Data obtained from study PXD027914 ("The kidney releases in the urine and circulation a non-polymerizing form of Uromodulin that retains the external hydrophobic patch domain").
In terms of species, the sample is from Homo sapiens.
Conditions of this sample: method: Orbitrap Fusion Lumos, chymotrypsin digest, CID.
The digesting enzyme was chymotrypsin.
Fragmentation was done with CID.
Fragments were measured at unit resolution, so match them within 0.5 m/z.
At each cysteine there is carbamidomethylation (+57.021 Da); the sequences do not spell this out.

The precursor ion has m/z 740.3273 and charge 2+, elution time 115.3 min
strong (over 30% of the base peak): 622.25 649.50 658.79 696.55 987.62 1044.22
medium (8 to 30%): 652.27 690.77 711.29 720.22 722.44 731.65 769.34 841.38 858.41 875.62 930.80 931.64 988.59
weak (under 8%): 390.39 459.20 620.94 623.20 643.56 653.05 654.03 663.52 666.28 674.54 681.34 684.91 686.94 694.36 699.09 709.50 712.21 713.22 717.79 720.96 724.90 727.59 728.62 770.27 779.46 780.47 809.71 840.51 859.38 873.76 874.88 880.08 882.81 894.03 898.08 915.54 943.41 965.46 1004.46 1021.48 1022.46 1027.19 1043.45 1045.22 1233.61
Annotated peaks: 459.20 is y4 | 622.25 is y5 | 769.34 is y6 | 965.46 is y8 | 711.29 is b7 | 858.41 is b8 | 1021.48 is b9 | 1233.61 is b11 | 694.36 is b7-NH3 | 841.38 is b8-NH3 | 731.65 is prec-H2O++ | 623.20 is y5 iso1 | 712.21 is b7 iso1 | 770.27 is y6 iso1 | 859.38 is b8 iso1
Call: DVNEGPVFYPDPM
Confidence: confident
Monoisotopic mass: 1478.6388 Da
Matched intensity: 21%
Bond coverage: 5 of 12
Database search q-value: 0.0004
From protein: Cadherin-13 (CDH13, P55290)
Residues: 470-482
Protein's organism: Homo sapiens
Observed mass: 1478.640 Da
Specificity: one end was not made by the enzyme
Order not fixed by the main ion series: D1-G5, P6-V7, P10-D11, P12-M13